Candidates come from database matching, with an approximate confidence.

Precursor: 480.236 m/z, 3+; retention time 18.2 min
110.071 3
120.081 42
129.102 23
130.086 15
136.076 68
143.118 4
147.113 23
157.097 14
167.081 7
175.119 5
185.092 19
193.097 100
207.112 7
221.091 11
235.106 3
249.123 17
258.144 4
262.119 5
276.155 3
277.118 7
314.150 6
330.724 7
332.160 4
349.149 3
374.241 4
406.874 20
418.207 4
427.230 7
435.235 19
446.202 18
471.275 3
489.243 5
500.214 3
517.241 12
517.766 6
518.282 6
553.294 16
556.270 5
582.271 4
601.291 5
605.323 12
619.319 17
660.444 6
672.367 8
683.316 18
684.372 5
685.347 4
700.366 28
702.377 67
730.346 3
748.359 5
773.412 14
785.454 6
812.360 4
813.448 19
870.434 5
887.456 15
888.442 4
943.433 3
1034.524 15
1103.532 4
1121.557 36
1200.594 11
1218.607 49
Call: GYPSFNAPSNKEK
Certainty: firm
Chemical formula: C64H95N17O21
Monoisotopic mass: 1437.6888 Da
Matched intensity: 75%
Cleavages seen: 9 of 12
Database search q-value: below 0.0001
From protein: N-acetyltransferase domain-containing protein (SMACR_08145, A0A8S8ZEU4)
Protein positions: 230-242
Fragment matches: 120.081: Imm-F, 129.102: y1-H2O, 130.086: y1-NH3, 136.076: Imm-Y, 147.113: y1, 157.097: int PS-CO, 167.081: int PS-H2O, 185.092: int PS, 193.097: a2, 207.112: int SF-CO, 221.091: b2, 235.106: int SF, 258.144: y2-H2O, 262.119: int FN, 276.155: y2, 314.150: int PSF-H2O, 332.160: int PSF, 349.149: int SFN, 406.874: y11+++, 427.230: int PSNK, 446.202: int PSFN, 517.241: int PSFNA, 517.766: y9++, 556.270: int PSNKE, 582.271: b11++, 601.291: y11-NH3++, 605.323: y5, 684.372: y6-H2O, 685.347: y6-NH3, 702.377: y6, 773.412: y7, 870.434: y8-NH3, 887.456: y8, 1034.524: y9, 1121.557: y10, 1200.594: y11-H2O, 1218.607: y11

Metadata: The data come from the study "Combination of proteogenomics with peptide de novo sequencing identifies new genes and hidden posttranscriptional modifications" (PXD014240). This sample is of Sordaria macrospora origin. Sample details: strain: R19027 (wild type); genotype: wild type; genome: PRJNA391581; material: mycelium; time: 7 days; medium: BMM liquid medium; method: trypsin digestion, pH 8. Digestion enzyme: trypsin.